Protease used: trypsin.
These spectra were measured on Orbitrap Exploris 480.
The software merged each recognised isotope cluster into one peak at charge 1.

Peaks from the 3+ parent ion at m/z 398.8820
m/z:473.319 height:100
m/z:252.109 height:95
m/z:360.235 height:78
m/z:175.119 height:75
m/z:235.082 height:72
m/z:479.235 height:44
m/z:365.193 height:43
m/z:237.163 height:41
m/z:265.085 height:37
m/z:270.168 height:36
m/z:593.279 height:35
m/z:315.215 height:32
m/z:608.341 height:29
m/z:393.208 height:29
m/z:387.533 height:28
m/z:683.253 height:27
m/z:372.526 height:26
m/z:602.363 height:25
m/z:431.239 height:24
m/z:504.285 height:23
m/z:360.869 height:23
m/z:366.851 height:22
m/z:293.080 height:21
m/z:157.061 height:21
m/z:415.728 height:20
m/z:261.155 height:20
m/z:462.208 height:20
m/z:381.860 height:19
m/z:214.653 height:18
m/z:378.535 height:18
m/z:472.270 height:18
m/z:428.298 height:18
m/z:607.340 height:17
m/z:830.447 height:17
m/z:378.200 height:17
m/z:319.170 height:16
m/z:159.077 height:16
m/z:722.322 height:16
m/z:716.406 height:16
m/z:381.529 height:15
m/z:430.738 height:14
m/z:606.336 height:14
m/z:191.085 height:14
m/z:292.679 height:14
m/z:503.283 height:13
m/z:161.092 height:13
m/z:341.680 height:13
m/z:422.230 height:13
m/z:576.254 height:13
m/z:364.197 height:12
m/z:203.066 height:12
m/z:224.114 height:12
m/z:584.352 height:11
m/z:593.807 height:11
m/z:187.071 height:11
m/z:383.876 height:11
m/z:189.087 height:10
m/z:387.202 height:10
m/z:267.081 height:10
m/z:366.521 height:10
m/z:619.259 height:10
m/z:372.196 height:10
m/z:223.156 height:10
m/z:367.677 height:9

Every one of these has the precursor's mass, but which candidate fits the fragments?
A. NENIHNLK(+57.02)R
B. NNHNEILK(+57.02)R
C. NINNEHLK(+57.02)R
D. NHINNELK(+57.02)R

D
Looking at matched b and y ions, we get 5 for A, 5 for B, 5 for C and 14 for D.

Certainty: strong
Peak labels:
175.12: y1
360.24: y2
473.32: y3
237.16: y3²⁺
602.36: y4
716.41: y5
830.45: y6
415.73: y6²⁺
472.27: y7²⁺
360.87: y8³⁺
252.11: b2
365.19: b3
479.24: b4
593.28: b5
722.32: b6
584.35: y4-H2O
292.68: y4-H2O²⁺
235.08: b2-NH3
462.21: b4-NH3
576.25: b5-NH3
224.11: a2
393.21: parent-NH3³⁺